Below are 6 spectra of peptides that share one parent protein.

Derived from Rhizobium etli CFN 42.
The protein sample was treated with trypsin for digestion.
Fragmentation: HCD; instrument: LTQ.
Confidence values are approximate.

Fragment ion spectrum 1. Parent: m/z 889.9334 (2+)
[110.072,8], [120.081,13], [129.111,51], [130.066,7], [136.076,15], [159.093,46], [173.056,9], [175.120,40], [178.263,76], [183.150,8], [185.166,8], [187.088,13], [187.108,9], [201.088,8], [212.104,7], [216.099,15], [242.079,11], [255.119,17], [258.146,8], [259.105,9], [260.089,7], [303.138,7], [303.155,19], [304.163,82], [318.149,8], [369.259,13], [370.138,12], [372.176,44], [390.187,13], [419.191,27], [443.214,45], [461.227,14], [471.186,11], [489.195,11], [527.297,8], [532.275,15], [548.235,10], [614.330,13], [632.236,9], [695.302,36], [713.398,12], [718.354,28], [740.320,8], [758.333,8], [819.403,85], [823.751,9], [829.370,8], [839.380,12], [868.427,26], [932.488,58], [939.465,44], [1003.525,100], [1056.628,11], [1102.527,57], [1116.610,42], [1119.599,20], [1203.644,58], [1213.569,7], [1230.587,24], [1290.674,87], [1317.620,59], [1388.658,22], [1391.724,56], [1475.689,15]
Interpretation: DGSQTSSLAITWLDER
Estimated confidence: near certain
Annotated peaks:
159.093,immonium W
173.056,b(2)
175.120,y(1)
216.099,SQ internal
242.079,b(3)-H2O
260.089,b(3)
304.163,y(2)
370.138,b(4)-H2O
419.191,y(3)
471.186,b(5)-H2O
489.195,b(5)
532.275,y(4)
718.354,y(5)
758.333,b(8)-H2O
819.403,y(6)
829.370,b(9)-H2O
932.488,y(7)
1003.525,y(8)
1116.610,y(9)
1203.644,y(10)
1290.674,y(11)
1391.724,y(12)

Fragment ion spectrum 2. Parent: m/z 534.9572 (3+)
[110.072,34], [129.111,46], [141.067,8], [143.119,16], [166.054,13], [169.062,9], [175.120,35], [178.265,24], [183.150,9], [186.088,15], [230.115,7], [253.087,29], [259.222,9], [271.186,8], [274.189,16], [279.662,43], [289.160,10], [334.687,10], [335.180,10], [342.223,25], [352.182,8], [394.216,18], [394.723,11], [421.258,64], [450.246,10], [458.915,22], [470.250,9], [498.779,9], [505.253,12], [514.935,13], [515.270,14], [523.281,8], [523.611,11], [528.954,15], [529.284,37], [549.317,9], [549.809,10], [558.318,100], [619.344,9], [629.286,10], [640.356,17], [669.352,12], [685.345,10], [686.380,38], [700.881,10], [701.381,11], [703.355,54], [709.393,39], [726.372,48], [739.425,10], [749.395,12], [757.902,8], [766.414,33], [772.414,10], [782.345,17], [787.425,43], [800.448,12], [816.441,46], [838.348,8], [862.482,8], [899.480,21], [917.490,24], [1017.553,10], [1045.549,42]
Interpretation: ANYRPTITQHFVR
Estimated confidence: near certain
Annotated peaks:
110.072,immonium H
169.062,b(2)-NH3
175.120,y(1)
186.088,b(2)
230.115,TQ internal
274.189,y(2)
279.662,y(4) 2+
335.180,y(5)-NH3 2+
352.182,b(6) 2+
394.216,y(6) 2+
421.258,y(3)
450.246,b(8)-H2O 2+
505.253,b(4)
523.281,b(9) 2+
528.954,precursor-H2O 3+
529.284,precursor-NH3 3+
549.809,y(9) 2+
558.318,y(4)
619.344,y(10)-NH3 2+
669.352,y(5)-NH3
685.345,b(6)-H2O
686.380,y(5)
700.881,y(11)-NH3 2+
701.381,y(11)-NH3 2+ isotope
703.355,b(6)
709.393,y(11) 2+
757.902,y(12)-NH3 2+
766.414,y(12) 2+
787.425,y(6)
816.441,b(7)
899.480,b(8)-H2O
917.490,b(8)
1017.553,a(9)
1045.549,b(9)

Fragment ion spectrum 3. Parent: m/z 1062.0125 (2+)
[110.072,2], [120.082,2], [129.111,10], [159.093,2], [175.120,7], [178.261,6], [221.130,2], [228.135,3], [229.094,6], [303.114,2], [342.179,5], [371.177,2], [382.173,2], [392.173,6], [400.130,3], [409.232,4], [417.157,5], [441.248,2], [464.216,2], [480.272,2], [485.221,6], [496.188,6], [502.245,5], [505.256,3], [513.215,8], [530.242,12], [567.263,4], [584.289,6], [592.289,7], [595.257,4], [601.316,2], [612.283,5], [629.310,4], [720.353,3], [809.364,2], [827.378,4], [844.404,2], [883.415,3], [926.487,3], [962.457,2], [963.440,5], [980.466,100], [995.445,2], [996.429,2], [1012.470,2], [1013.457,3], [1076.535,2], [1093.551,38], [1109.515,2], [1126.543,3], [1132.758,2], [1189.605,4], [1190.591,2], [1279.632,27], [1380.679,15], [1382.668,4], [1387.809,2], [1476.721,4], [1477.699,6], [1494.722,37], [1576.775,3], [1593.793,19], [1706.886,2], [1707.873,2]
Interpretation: GMNNLVNTWLPYQSLGC[Carbamidomethyl]R
Estimated confidence: near certain
Annotated peaks:
159.093,immonium W
175.120,y(1)
228.135,NL internal
229.094,NN internal
303.114,b(3)
342.179,NNL internal
392.173,y(3)
400.130,b(4)-NH3
417.157,b(4)
441.248,NNLV internal
502.245,a(5)
505.256,y(4)
513.215,b(5)-NH3
530.242,b(5)
592.289,y(5)
601.316,a(6)
612.283,b(6)-NH3
629.310,b(6)
720.353,y(6)
827.378,b(8)-NH3
844.404,b(8)
883.415,y(7)
962.457,y(8)-H2O
963.440,y(8)-NH3
980.466,y(8)
1012.470,b(9)-H2O
1013.457,b(9)-NH3
1076.535,y(9)-NH3
1093.551,y(9)
1126.543,b(10)-NH3
1279.632,y(10)
1380.679,y(11)
1476.721,y(12)-H2O
1477.699,y(12)-NH3
1494.722,y(12)
1576.775,y(13)-NH3
1593.793,y(13)
1706.886,y(14)

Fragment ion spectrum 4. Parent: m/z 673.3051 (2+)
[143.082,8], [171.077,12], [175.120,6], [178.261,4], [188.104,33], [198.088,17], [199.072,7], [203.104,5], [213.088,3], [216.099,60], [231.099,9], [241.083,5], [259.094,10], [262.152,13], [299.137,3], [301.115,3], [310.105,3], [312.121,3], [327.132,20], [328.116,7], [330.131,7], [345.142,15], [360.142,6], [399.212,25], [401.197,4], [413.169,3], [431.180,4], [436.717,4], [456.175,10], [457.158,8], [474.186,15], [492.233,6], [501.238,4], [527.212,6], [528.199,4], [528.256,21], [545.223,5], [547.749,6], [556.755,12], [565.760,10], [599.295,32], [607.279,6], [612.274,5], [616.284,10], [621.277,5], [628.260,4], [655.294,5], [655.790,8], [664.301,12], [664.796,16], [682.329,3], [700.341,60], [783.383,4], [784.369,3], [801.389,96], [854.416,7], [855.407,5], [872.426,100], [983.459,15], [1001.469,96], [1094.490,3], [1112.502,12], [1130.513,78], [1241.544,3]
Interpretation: NTEEATTAEHSR
Estimated confidence: near certain
Annotated peaks:
175.120,y(1)
188.104,a(2)
198.088,b(2)-H2O
199.072,b(2)-NH3
203.104,TT internal
213.088,TE-H2O internal
216.099,b(2)
231.099,TE internal
241.083,EE-H2O internal
259.094,EE internal
262.152,y(2)
312.121,EEA-H2O internal
327.132,b(3)-H2O
328.116,b(3)-NH3
330.131,EEA internal
345.142,b(3)
360.142,TEE internal
399.212,y(3)
401.197,y(7) 2+
431.180,TEEA internal
436.717,y(8) 2+
456.175,b(4)-H2O
457.158,b(4)-NH3
474.186,b(4)
492.233,y(9)-H2O 2+
501.238,y(9) 2+
527.212,b(5)-H2O
528.199,b(5)-NH3
528.256,y(4)
545.223,b(5)
556.755,y(10)-H2O 2+
565.760,y(10) 2+
599.295,y(5)
607.279,y(11)-H2O 2+
616.284,y(11) 2+
628.260,b(6)-H2O
664.301,precursor-H2O 2+
664.796,precursor-NH3 2+
682.329,y(6)-H2O
700.341,y(6)
783.383,y(7)-H2O
784.369,y(7)-NH3
801.389,y(7)
854.416,y(8)-H2O
855.407,y(8)-NH3
872.426,y(8)
983.459,y(9)-H2O
1001.469,y(9)
1112.502,y(10)-H2O
1130.513,y(10)

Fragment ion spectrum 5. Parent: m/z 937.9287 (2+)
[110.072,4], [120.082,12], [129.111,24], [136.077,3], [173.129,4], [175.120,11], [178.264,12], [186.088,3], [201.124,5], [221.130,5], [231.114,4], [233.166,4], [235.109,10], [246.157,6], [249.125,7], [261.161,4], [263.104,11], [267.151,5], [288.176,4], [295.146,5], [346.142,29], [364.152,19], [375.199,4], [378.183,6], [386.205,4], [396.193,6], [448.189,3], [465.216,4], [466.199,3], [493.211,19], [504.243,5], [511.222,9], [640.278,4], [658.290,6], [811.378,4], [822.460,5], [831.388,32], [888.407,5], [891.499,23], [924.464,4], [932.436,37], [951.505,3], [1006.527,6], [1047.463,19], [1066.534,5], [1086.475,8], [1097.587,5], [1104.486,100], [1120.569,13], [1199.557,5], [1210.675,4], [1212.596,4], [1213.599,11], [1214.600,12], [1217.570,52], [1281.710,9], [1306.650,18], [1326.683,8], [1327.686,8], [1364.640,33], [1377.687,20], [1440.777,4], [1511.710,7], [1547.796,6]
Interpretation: DFTFFLGDTPTEEEAR
Estimated confidence: near certain
Annotated peaks:
120.082,immonium F
175.120,y(1)
221.130,FT-CO internal
231.114,FT-H2O internal
233.166,FL-CO internal
235.109,a(2)
246.157,y(2)
249.125,FT internal
261.161,FL internal
263.104,b(2)
267.151,FF-CO internal
295.146,FF internal
346.142,b(3)-H2O
364.152,b(3)
375.199,y(3)
378.183,FTF-H2O internal
396.193,FTF internal
493.211,b(4)-H2O
504.243,y(4)
511.222,b(4)
640.278,b(5)-H2O
658.290,b(5)
831.388,y(7)
932.436,y(8)
1047.463,y(9)
1086.475,y(10)-H2O
1104.486,y(10)
1199.557,y(11)-H2O
1217.570,y(11)
1364.640,y(12)
1511.710,y(13)
Further peaks fit a co-eluting peptide: SLQGLAWNDPIIETYR (2+, m/z 938.49): b(2) 201.124, b(4) 386.205, y(7) 891.499, y(8) 1006.527, y(9) 1120.569, y(10) 1306.650, y(11) 1377.687, y(13) 1547.796

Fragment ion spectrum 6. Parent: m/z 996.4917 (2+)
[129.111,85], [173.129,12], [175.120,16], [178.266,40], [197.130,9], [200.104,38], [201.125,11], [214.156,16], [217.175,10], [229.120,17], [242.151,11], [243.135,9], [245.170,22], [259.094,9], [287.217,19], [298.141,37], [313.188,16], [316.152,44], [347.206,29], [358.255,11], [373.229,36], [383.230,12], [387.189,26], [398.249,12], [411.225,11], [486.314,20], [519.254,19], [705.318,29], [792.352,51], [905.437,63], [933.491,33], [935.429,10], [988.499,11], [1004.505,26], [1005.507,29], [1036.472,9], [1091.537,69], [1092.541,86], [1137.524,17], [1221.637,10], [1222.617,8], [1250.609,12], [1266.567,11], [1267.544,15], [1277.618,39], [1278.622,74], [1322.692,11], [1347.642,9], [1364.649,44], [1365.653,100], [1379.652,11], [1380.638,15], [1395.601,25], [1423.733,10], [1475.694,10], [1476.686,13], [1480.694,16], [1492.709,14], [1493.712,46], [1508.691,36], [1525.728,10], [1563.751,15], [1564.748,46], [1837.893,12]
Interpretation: IDSIAQSWSVLSGEGDATR
Estimated confidence: near certain
Annotated peaks:
175.120,y(1)
201.125,a(2)
229.120,b(2)
298.141,b(3)-H2O
313.188,IAQ internal
316.152,b(3)
347.206,y(3)
387.189,DSIA internal
411.225,b(4)-H2O
519.254,y(5)
705.318,y(7)
792.352,y(8)
905.437,y(9)
1004.505,y(10)
1005.507,y(10) isotope
1091.537,y(11)
1092.541,y(11) isotope
1277.618,y(12)
1364.649,y(13)
1475.694,y(14)-NH3
1476.686,y(14)-NH3 isotope
1492.709,y(14)
1563.751,y(15)

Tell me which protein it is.
Beta-1,2-glucan production associated transmembrane protein (ndvB, Q2K345).